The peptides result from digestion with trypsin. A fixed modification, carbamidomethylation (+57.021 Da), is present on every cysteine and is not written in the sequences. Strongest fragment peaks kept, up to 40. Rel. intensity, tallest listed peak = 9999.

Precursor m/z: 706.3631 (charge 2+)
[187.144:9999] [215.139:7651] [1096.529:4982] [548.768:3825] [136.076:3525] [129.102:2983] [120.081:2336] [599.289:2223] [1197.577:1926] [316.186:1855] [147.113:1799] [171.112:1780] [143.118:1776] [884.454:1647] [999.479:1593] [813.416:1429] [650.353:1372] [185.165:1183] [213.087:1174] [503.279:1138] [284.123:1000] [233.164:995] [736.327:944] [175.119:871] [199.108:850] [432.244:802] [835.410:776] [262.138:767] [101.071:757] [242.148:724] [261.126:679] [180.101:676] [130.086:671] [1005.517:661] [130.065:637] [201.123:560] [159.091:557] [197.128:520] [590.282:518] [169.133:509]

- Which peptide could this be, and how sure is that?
  TITPDAYFAAVDK
Confidence: very likely

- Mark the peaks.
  {"imm F": 120.081, "y1-H2O": 129.102, "y1-NH3": 130.086, "imm Y": 136.076, "internal-AV-CO": 143.118, "y1": 147.113, "internal-AV": 171.112, "a2": 187.144, "b2-H2O": 197.128, "internal-TP": 199.108, "internal-PD": 213.087, "b2": 215.139, "internal-AAV": 242.148, "y2": 262.138, "internal-PDA": 284.123, "b3": 316.186, "y4": 432.244, "y5": 503.279, "y10^2+": 548.768, "y11-H2O^2+": 590.282, "y11^2+": 599.289, "y6": 650.353, "y7": 813.416, "y8": 884.454, "y9": 999.479, "y10": 1096.529, "y11": 1197.577}

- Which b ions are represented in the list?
  b2 and b3.